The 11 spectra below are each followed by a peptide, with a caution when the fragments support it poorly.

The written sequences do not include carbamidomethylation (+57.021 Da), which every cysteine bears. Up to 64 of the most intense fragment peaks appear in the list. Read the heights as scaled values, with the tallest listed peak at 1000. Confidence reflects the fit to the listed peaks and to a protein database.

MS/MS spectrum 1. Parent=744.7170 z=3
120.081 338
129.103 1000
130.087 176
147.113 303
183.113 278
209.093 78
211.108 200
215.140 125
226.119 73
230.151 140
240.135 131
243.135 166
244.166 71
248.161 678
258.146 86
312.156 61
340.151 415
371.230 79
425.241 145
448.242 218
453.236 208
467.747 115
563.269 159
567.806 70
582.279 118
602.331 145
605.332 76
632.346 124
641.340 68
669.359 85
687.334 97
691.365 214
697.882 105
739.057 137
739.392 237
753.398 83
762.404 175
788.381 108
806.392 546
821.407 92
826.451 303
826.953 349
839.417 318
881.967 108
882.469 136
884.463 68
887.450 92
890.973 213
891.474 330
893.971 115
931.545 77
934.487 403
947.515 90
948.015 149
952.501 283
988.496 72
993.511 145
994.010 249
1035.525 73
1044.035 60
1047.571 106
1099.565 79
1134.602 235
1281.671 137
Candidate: unassigned
Measured neutral mass: 2231.129 Da

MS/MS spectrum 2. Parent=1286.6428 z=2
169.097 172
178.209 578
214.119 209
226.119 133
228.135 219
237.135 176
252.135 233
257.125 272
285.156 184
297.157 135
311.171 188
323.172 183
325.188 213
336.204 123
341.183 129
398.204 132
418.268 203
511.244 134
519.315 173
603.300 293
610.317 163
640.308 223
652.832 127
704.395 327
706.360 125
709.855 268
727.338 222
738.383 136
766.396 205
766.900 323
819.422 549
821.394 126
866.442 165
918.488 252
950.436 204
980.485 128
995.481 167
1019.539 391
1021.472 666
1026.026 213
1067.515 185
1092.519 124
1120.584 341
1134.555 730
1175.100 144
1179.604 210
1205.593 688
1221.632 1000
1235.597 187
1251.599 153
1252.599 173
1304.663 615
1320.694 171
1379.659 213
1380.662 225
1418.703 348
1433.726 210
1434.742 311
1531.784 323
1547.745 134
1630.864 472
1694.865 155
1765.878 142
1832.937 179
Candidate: (ac)-TAPSQGGVN(deam)SPVNVTTTVDANTSLAK
How sure: fairly confident
Measured neutral mass: 2571.271 Da
Assignments:
y4: 418.268
y5: 519.315
y7: 704.395
y8: 819.422
y9: 918.488
y10: 1019.539
y11: 1120.584
y12: 1221.632
y13: 1320.694
y14: 1434.742
y16: 1630.864
y18: 1832.937
y24++: 1179.604
b13: 1252.599
b11-H2O: 1021.472
internal GGV: 214.119
internal PVN: 311.171
internal SPVN: 398.204

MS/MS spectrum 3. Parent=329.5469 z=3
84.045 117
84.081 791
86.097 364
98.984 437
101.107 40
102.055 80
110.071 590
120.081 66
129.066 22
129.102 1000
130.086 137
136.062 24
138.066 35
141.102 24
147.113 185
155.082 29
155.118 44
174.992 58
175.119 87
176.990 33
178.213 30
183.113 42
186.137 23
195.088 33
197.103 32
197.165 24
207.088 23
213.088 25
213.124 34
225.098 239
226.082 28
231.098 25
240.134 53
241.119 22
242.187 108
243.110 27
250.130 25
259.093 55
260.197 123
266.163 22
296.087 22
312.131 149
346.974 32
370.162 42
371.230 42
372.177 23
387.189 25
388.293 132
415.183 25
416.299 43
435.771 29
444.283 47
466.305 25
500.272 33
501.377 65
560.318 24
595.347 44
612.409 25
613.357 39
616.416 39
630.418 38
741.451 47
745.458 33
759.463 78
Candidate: KLEN(deam)LKIK
How sure: confident
Measured neutral mass: 985.619 Da
Assignments:
y1: 147.113
y2: 260.197
y3: 388.293
y4: 501.377
b2: 242.187
b3: 371.230
y1-H2O: 129.102
y1-NH3: 130.086
y3-NH3++: 186.137
a1: 101.107
immonium E-H2O: 84.045
immonium K-NH3: 84.081
immonium L/I: 86.097
immonium E: 102.055

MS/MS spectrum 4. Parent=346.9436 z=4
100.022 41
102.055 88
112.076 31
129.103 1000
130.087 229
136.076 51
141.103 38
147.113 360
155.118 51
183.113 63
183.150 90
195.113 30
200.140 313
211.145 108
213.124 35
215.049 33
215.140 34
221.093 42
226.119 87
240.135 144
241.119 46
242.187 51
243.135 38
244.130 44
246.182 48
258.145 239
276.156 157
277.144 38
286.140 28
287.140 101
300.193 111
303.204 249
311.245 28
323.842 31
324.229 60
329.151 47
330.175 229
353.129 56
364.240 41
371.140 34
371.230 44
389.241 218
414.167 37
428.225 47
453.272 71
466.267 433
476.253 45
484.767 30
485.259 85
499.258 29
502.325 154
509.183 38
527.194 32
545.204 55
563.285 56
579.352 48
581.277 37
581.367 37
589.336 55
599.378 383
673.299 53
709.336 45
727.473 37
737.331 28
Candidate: none found
Measured neutral mass: 1383.745 Da

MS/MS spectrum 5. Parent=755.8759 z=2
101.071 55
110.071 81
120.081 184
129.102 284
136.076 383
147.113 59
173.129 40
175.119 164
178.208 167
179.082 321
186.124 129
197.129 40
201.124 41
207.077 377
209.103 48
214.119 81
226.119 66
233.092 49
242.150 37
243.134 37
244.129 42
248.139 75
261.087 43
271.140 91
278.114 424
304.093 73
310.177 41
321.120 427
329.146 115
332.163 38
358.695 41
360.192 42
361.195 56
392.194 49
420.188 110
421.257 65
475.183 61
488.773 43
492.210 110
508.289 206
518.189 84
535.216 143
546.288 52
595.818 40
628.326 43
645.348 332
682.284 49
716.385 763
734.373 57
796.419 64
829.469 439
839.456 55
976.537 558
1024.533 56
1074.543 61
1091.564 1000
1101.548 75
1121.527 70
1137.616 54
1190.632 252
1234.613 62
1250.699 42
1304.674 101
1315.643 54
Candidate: (ac)-YN(deam)VDFIAHSFVR
How sure: fairly confident
Measured neutral mass: 1509.737 Da
Assignments:
y1: 175.119
y3: 421.257
y4: 508.289
y5: 645.348
y6: 716.385
y6++: 358.695
y7: 829.469
y8: 976.537
y8++: 488.773
y9: 1091.564
y9++: 546.288
y10: 1190.632
y10++: 595.818
y5-NH3: 628.326
y9-NH3: 1074.543
internal AH: 209.103
immonium H: 110.071
immonium F: 120.081
immonium Y: 136.076

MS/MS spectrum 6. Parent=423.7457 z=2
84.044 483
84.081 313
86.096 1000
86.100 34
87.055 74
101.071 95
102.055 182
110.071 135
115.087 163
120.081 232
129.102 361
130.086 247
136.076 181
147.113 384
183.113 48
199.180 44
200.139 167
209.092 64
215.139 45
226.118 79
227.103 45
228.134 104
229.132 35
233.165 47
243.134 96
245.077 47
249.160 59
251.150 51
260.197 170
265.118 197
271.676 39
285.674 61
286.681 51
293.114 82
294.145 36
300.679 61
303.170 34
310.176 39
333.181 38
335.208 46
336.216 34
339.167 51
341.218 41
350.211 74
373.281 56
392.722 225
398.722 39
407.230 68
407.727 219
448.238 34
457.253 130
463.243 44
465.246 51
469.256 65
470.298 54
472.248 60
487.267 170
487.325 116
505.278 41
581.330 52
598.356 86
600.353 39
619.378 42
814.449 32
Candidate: not identified
Measured neutral mass: 845.477 Da

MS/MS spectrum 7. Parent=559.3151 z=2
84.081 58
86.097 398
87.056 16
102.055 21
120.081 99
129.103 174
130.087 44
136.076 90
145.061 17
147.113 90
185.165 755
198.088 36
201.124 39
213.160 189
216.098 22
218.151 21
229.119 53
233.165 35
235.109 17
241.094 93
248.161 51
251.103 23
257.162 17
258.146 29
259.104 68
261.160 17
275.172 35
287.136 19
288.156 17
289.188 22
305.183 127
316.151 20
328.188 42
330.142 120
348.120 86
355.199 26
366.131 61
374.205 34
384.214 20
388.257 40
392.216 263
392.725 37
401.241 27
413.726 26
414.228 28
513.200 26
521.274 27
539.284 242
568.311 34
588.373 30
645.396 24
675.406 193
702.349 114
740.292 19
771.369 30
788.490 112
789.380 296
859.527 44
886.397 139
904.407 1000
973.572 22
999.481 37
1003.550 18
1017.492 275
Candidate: (ac)-TN(deam)AISSIIQK
How sure: leaning
Runners-up: (ac)-TNAISSIIQK picked at isotope +1 (doubtful)
The 1 Da shift has two readings: isotope or deamidation.
Measured neutral mass: 1116.616 Da
Assignments, taking the likeliest candidate:
y1: 147.113
y2: 275.172
y3: 388.257
y5: 588.373
y6: 675.406
y7: 788.490
y8: 859.527
y1-H2O: 129.103
y1-NH3: 130.087
y2-H2O: 257.162
y2-NH3: 258.146
immonium K-NH3: 84.081
immonium L/I: 86.097

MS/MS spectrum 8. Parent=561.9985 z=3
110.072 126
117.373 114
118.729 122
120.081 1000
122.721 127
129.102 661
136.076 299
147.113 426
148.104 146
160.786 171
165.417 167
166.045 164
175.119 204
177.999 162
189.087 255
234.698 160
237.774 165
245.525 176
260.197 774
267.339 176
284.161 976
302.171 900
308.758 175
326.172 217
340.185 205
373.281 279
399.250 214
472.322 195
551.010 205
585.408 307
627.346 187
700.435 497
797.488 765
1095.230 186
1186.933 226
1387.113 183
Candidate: unknown
Measured neutral mass: 1682.974 Da

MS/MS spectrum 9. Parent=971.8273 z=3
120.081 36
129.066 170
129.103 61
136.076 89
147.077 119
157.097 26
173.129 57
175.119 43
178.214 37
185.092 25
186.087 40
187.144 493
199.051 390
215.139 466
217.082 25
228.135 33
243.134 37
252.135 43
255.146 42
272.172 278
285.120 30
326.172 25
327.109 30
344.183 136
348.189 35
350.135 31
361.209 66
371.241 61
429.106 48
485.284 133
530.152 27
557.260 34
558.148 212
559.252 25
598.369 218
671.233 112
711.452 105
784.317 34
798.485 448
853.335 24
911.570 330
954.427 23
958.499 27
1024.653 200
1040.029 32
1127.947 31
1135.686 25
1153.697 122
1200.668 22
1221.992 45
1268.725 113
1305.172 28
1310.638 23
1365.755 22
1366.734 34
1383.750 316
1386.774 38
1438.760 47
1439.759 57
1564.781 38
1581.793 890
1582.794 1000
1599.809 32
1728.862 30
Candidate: no confident match
Measured neutral mass: 2912.460 Da

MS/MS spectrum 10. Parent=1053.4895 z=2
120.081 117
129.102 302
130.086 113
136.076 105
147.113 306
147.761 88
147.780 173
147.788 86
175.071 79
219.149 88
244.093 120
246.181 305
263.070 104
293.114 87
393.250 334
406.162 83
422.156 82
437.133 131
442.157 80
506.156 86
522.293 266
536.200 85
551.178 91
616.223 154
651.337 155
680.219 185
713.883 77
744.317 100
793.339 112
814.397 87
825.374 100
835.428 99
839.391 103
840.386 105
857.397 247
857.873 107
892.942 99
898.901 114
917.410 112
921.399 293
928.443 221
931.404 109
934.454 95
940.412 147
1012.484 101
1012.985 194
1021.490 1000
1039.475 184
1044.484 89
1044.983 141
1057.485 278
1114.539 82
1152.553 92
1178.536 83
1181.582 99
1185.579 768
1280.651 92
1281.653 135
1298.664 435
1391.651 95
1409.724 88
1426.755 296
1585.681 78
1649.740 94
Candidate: SSM(ox)DNEKIKENYEEFVK
How sure: confident
Measured neutral mass: 2104.964 Da
Assignments:
y1: 147.113
y2: 246.181
y3: 393.250
y4: 522.293
y5: 651.337
y6: 814.397
y7: 928.443
y8: 1057.485
y9: 1185.579
y10: 1298.664
y11: 1426.755
y11++: 713.883
y13++: 835.428
y14++: 892.942
b2: 175.071
b4: 437.133
b5: 551.178
b6: 680.219
b8: 921.399
b10: 1178.536
y1-H2O: 129.102
y1-NH3: 130.086
y8-H2O: 1039.475
y10-H2O: 1280.651
y11-NH3: 1409.724
b6-CH4SO: 616.223
b7-CH4SO: 744.317
b8-CH4SO: 857.397
b10-CH4SO: 1114.539
b12-CH4SO: 1391.651
b14-CH4SO: 1649.740
precursor-CH4SO++: 1021.490
precursor-H2O++: 1044.484
precursor-NH3++: 1044.983
internal NE: 244.093
internal M(ox)D: 263.070
internal YE: 293.114
internal EEF: 406.162
internal YEE: 422.156
internal M(ox)DNE: 506.156
internal ENYE: 536.200
immonium F: 120.081
immonium Y: 136.076
y10-H2O M+1: 1281.653

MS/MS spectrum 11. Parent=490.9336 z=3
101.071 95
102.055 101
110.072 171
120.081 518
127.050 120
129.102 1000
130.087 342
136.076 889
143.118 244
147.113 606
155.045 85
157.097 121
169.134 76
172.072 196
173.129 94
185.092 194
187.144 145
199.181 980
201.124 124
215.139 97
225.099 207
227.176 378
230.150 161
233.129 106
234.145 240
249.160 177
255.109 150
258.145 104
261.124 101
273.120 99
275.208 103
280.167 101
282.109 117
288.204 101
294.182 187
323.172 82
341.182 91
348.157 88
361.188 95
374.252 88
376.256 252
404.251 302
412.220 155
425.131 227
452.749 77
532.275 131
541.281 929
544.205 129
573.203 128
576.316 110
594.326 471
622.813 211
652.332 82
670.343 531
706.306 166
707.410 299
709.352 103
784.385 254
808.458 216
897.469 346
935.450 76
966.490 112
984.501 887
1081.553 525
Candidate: no peptide assigned
Measured neutral mass: 1469.779 Da

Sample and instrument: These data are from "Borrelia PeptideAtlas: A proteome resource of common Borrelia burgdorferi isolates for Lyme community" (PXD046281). The specimen is from Borreliella burgdorferi.